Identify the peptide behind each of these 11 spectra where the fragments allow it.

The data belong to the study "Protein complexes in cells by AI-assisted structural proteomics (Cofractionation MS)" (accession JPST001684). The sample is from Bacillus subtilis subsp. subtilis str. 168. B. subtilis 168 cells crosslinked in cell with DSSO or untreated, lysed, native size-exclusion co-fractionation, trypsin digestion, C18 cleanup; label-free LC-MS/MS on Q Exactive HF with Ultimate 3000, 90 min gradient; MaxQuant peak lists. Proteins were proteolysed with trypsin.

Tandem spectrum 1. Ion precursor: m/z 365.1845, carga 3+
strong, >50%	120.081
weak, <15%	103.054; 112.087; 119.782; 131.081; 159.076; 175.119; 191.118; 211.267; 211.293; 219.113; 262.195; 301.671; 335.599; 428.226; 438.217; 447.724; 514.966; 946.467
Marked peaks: 175.119 (y1 +R), 301.671 (y5++), 438.217 (y8++ +SAD), 946.467 (y9 +A), 219.113 (b2 +FA), 191.118 (a2), 131.081 (AS-CO internal), 159.076 (AS internal), 428.226 (DGRV internal), 112.087 (imm R-NH3), 120.081 (imm F)
Matches:
* FASADGRVDR - 90%
Monoisotopic mass: 1092.5312 Da
Share of listed intensity explained: 89%
Backbone bonds with an ion: 4 of 9
Protein: Large ribosomal subunit protein bL31 (rpmE, Q03223)
Location: 49-58
Stretches of unproven order: S3-D5, G6-D9

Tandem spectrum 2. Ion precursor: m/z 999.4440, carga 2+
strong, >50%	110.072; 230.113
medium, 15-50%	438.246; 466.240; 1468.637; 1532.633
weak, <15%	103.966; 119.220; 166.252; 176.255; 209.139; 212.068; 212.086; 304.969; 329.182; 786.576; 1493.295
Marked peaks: 1532.633 (y11), 230.113 (b2 +TQ), 329.182 (b3 +V), 466.240 (b4 +H), 438.246 (a4), 110.072 (imm H)
Matches:
* TQVHPWEREQYM[Oxidation]SQY - 60%

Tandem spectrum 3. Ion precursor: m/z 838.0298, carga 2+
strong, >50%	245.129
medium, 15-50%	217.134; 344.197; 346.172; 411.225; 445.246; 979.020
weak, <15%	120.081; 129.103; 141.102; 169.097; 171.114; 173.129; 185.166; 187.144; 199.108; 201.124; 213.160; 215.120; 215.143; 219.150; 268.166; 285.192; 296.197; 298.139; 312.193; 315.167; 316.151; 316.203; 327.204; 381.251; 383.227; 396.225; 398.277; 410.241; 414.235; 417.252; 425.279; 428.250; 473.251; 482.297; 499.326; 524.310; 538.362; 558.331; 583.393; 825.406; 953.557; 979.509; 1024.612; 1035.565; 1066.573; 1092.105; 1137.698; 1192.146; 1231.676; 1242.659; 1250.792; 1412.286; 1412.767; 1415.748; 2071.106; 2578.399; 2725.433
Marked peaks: 583.393 (y5), 1024.612 (y9), 1137.698 (y10 +I), 1250.792 (y11 +L), 199.108 (b2 +TP), 312.193 (b3 +L), 425.279 (b4 +L), 538.362 (b5 +L), 171.114 (a2)
Matches:
* TPLLLIAEQIPVLVR - 90%
Monoisotopic mass: 1674.0444 Da
Share of listed intensity explained: 8%
Backbone bonds with an ion: 6 of 14
Protein: Uncharacterized HTH-type transcriptional regulator YxaF (yxaF, P42105)
Location: 174-188
Stretches of unproven order: T1-P2, A7-I10, P11-R15

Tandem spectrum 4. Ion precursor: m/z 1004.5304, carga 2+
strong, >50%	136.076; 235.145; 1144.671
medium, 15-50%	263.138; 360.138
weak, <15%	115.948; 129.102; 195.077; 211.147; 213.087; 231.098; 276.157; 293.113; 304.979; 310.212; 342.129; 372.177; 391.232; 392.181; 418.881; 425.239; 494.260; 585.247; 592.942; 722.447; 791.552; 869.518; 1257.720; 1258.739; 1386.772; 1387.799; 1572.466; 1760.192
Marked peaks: 276.157 (y2 +EK), 494.260 (y4 +AF), 1144.671 (y10), 1257.720 (y11 +L), 1386.772 (y12 +E), 263.138 (b2 +YV), 392.181 (b3 +E), 129.102 (y1-H2O), 235.145 (a2), 213.087 (ET-H2O internal), 231.098 (ET internal), 310.212 (PLV internal), 342.129 (ETE-H2O internal), 360.138 (ETE internal), 372.177 (EEL internal), 425.239 (PLVD internal), 136.076 (imm Y)
Matches:
* YVETEELPLVDLLAFEK - 90%
Monoisotopic mass: 2007.0452 Da
Share of listed intensity explained: 79%
Backbone bonds with an ion: 7 of 16
Protein: DNA polymerase III subunit alpha (dnaE, O34623)
Location: 900-916
Stretches of unproven order: Y1-V2, T4-E5, P8-L13, A14-F15, E16-K17

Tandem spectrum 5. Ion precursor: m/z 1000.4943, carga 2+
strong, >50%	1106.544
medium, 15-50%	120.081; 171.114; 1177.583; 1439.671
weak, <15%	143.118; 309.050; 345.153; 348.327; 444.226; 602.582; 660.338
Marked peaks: 1106.544 (y9), 1177.583 (y10 +A), 1439.671 (y12 +DF), 171.114 (b2 +VA), 444.226 (b5-H2O), 143.118 (a2), 120.081 (imm F)
Matches:
* VAFGSVDFAPC[+71.0371]ADFELLK - 60%

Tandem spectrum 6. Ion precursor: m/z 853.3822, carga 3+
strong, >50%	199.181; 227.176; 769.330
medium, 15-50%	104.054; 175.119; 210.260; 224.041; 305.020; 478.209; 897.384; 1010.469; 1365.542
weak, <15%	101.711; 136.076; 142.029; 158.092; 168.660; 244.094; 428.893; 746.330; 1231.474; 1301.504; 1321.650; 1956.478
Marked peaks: 175.119 (y1 +R), 478.209 (y4 +GMD), 769.330 (y6 +YQ), 897.384 (y7 +Q), 1010.469 (y8 +L), 227.176 (b2 +IL), 158.092 (y1-NH3), 199.181 (a2), 244.094 (NE internal), 104.054 (imm M), 136.076 (imm Y)
Matches:
* ILVM[Oxidation]NEDGTMNENALQYQGMDR - 45%
* ILVMNEDGTM[Oxidation]NENALQYQGMDR - 45%
Protein: Valine--tRNA ligase (valS, Q05873)
Location: 298-319

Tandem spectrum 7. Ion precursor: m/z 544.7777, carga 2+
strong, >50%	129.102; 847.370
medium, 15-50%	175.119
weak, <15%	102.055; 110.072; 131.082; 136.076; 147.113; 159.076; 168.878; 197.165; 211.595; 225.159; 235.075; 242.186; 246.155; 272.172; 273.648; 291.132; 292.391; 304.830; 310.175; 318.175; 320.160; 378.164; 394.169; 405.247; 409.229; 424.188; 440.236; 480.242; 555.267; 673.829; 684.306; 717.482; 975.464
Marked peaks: 175.119 (y1 +R), 847.370 (y7), 424.188 (y7++), 242.186 (b2 +KL), 225.159 (b2-NH3), 102.055 (imm E), 110.072 (imm H)
Matches:
* KLESHGDFR - 75%

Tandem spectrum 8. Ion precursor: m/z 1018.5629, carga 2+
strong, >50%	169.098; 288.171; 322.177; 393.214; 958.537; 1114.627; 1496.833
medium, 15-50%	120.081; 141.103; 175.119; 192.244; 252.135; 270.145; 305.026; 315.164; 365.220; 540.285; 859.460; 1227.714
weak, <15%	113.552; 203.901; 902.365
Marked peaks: 175.119 (y1 +R), 859.460 (y9), 958.537 (y10 +V), 1114.627 (y12 +GV), 1227.714 (y13 +I), 1496.833 (y16 +PAT), 322.177 (b3 +[Gln->pyro-Glu]-QIP), 393.214 (b4 +A), 540.285 (b5 +F), 365.220 (a4), 141.103 (PA-CO internal), 169.098 (PA internal), 252.135 (PAT-H2O internal), 270.145 (PAT internal), 120.081 (imm F)
Matches:
* [Gln->pyro-Glu]-QIPAFPATIGVVTSPTGAAVR - 90%
Monoisotopic mass: 2035.1102 Da
Share of listed intensity explained: 81%
Backbone bonds with an ion: 8 of 20
Protein: Exodeoxyribonuclease 7 large subunit (xseA, P54521)
Location: 133-153
Stretches of unproven order: Q1-P3, P6-T8, G10-V11, T13-V20

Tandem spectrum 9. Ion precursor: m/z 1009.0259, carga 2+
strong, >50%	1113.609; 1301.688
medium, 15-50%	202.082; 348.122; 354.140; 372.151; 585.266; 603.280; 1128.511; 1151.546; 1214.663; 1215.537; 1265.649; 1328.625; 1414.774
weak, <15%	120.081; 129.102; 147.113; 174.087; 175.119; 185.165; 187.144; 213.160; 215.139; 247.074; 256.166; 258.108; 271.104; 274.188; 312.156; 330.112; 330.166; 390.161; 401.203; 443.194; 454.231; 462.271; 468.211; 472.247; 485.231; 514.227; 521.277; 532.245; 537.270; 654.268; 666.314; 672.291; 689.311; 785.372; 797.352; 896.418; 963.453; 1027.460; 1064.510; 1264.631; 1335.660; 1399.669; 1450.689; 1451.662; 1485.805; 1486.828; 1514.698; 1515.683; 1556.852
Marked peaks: 175.119 (y1 +R), 274.188 (y2 +V), 1113.609 (y11), 1214.663 (y12 +T), 1301.688 (y13 +S), 1414.774 (y14 +I), 1485.805 (y15 +A), 1556.852 (y16 +A), 247.074 (b2 +MD), 348.122 (b3 +T), 532.245 (b5 +IA), 603.280 (b6 +A), 330.112 (b3-H2O), 443.194 (b4-H2O), 514.227 (b5-H2O), 585.266 (b6-H2O), 256.166 (IAA internal), 258.108 (EGA internal), 312.156 (DTI-H2O internal), 330.166 (DTI internal), 401.203 (DTIA internal)
Matches:
* MDTIAAISTPMGEGAIAIVR - 99%
Monoisotopic mass: 2016.0384 Da
Share of listed intensity explained: 42%
Backbone bonds with an ion: 10 of 19
Protein: tRNA modification GTPase MnmE (mnmE, P25811)
Location: 1-20
Stretches of unproven order: M1-D2, P10-I18

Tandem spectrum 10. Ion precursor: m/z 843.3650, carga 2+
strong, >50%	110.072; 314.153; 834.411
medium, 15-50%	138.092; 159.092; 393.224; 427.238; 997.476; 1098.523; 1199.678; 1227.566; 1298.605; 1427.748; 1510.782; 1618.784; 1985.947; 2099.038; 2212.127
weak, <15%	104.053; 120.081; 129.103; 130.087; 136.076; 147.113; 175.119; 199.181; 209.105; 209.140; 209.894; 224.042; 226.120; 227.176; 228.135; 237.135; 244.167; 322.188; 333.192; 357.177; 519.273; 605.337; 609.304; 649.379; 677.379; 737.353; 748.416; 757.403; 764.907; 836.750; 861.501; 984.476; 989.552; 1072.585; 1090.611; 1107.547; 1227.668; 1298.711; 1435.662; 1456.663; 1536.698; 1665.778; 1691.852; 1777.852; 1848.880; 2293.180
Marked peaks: 147.113 (y1 +K), 609.304 (y4 +WFE), 237.135 (b2 +HV), 129.103 (y1-H2O), 130.087 (y1-NH3), 209.140 (a2), 104.053 (imm M), 110.072 (imm H), 120.081 (imm F), 136.076 (imm Y), 159.092 (imm W)
Matches:
* HVYDM[Oxidation]MHFWFEK - 50%
* HVYDMM[Oxidation]HFWFEK - 35%
Protein: Trehalose-6-phosphate hydrolase (treA, P39795)
Location: 184-195

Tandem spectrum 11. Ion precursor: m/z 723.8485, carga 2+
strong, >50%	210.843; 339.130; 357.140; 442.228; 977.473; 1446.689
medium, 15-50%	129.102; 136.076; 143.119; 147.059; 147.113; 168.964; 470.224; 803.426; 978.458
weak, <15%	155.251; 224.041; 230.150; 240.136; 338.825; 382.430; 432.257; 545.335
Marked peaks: 147.113 (y1 +K), 432.257 (y3 +RE), 545.335 (y4 +L), 803.426 (y6 +EE), 977.473 (y7 +C[+71.0371]), 357.140 (b4), 470.224 (b5 +I), 129.102 (y1-H2O), 339.130 (b4-H2O), 442.228 (a5), 1446.689 (precursor)
Matches:
* [-17.0265]-QTSGIC[+71.0371]EELREK - 90%
Protein: Glycerol kinase (glpK, P18157)
Location: 106-117